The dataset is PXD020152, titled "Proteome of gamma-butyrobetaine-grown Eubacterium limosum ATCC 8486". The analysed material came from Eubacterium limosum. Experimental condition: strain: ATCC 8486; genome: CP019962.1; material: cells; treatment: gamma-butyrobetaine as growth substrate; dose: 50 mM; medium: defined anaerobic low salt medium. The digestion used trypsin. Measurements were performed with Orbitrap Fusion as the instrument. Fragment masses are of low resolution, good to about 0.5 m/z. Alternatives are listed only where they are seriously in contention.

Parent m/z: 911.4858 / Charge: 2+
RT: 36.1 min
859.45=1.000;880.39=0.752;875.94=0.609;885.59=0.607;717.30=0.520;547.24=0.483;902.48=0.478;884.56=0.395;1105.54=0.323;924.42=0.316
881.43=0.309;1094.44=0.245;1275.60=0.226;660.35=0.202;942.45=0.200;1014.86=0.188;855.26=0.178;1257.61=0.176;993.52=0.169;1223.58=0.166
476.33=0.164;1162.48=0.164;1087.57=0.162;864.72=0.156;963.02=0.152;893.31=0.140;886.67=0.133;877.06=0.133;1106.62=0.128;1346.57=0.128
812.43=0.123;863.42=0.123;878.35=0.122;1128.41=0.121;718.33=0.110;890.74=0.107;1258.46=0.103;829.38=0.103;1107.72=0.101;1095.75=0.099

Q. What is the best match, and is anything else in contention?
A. VVEGTLETIYGIATEAR - confident

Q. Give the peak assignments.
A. 476.33 (y4) | 547.24 (y5) | 660.35 (y6) | 717.30 (y7) | 880.39 (y8) | 993.52 (y9) | 1094.44 (y10) | 1223.58 (y11) | 812.43 (y15 2+) | 829.38 (b8) | 942.45 (b9) | 1105.54 (b10) | 1162.48 (b11) | 1275.60 (b12) | 1346.57 (b13) | 863.42 (y8-NH3) | 924.42 (b9-H2O) | 1087.57 (b10-H2O) | 1257.61 (b12-H2O) | 902.48 (prec-H2O 2+) | 718.33 (y7 isotope) | 881.43 (y8 isotope) | 1106.62 (b10 isotope) | 1258.46 (b12-H2O isotope)

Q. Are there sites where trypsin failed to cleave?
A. No missed sites.

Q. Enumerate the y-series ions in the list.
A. y4, y5, y6, y7, y8, y9, y10, y11 and y15.

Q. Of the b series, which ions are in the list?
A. b8, b9, b10, b11, b12 and b13.

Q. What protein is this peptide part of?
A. Porphobilinogen deaminase (hemC, A0ABT5UPP7), residues 509 to 525 (shared; other genes: 1).